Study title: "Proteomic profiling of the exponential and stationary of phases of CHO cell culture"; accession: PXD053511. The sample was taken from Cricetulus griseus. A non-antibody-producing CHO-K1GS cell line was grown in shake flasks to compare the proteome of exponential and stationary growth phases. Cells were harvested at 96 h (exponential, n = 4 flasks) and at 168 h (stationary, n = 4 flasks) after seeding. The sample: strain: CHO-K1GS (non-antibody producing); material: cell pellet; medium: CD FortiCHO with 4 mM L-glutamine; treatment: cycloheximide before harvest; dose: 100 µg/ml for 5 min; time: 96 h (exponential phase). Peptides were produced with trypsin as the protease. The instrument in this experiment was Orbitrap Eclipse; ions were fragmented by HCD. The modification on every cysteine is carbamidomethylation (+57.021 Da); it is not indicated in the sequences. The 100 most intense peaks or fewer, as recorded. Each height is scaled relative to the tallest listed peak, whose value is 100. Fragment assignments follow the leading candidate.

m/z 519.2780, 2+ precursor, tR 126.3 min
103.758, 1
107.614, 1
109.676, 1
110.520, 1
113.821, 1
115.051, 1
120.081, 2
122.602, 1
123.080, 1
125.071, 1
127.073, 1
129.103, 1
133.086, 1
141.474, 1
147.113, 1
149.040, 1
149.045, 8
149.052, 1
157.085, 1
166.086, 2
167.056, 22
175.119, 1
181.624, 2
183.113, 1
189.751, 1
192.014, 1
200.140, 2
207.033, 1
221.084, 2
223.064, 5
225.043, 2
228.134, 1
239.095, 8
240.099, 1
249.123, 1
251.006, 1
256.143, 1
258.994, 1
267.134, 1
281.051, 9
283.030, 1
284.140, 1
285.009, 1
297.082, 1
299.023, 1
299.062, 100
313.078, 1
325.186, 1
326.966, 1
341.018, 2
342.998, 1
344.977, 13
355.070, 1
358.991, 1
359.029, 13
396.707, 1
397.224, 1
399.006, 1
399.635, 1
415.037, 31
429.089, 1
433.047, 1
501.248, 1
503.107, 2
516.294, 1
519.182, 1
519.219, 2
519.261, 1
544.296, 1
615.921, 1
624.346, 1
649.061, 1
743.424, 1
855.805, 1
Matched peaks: 166.09 -> y1 +F, 267.13 -> y2 +T, 228.13 -> b2 +NL, 325.19 -> b3 +P, 624.35 -> b5 +WL, 249.12 -> y2-H2O, 200.14 -> a2, 120.08 -> immonium F
What it could be:
1. NLPWLFTF: 35%
Neutral mass: 1036.541 Da